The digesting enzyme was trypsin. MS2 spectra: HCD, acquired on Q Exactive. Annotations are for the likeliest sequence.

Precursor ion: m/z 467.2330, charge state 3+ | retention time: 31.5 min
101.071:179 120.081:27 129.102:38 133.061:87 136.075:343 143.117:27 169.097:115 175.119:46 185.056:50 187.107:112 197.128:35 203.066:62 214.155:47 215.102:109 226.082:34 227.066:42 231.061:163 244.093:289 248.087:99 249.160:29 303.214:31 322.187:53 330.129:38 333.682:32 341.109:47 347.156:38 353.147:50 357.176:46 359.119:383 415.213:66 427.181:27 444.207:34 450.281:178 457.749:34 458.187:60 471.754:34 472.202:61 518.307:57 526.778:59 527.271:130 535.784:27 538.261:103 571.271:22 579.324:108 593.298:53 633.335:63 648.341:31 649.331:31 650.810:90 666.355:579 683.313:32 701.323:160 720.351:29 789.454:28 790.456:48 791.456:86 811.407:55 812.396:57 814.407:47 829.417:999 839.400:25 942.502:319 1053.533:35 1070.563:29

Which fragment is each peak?
303.214 [y2]; 450.281 [y3]; 579.324 [y4]; 666.355 [y5]; 333.682 [y5^2]; 829.417 [y6]; 415.213 [y6^2]; 942.502 [y7]; 471.754 [y7^2]; 1070.563 [y8]; 535.784 [y8^2]; 593.298 [y9^2]; 650.810 [y10^2]; 215.102 [b2]; 330.129 [b3]; 458.187 [b4]; 571.271 [b5]; 129.102 [y1-H2O]; 648.341 [y5-H2O]; 649.331 [y5-NH3]; 811.407 [y6-H2O]; 812.396 [y6-NH3]; 1053.533 [y8-NH3]; 526.778 [y8-H2O^2]; 527.271 [y8-NH3^2]; 187.107 [a2]; 203.066 [int DD-CO]; 231.061 [int DD]; 244.093 [int DQ]; 357.176 [int DQI]; 359.119 [int DDQ]; 472.202 [int DDQI]; 101.071 [Q immonium]; 120.081 [F immonium]; 136.075 [Y immonium]

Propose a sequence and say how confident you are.
- VDDQIYSEFRK (prob. 99%)

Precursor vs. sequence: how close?
Calculation gives m/z 467.2333, hence an error of -0.6 ppm.

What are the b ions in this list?
b2, b3, b4 and b5.